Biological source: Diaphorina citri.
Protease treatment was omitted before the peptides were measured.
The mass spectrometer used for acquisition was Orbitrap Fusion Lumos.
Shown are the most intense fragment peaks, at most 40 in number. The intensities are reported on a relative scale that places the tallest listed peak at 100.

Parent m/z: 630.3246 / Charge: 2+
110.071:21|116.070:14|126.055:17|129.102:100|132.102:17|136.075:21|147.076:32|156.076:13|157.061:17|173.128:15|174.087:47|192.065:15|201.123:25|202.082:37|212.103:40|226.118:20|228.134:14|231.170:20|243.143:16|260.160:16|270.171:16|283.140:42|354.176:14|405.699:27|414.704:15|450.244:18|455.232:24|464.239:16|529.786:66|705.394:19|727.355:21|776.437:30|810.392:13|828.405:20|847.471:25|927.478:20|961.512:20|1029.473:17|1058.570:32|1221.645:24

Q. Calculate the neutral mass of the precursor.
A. First m/z − 1.00728, then × 2: 1258.635 Da.

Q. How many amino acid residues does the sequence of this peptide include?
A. Number of residues: 12.

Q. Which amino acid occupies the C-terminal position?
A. L/I (leucine or isoleucine).

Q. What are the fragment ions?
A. {"y1 +L": 132.102, "y2 +V": 231.170, "y6": 705.394, "y7 +A": 776.437, "y8 +A": 847.471, "y9 +N": 961.512, "y10 +P": 1058.570, "y10^2": 529.786, "b2 +NS": 202.082, "b10": 1029.473, "a2": 174.087, "internal PNA": 283.140, "internal PNAA": 354.176}

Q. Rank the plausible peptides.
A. NSPNAAMNKTVL
Assignment confidence: very high, 99%

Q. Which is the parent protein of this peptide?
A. glutamine synthetase (LOC103513816, A0A1S4EH34), residues 8 to 19.

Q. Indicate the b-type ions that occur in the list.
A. b2 and b10.

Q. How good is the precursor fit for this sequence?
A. Calc. m/z 630.3243, error +0.5 ppm.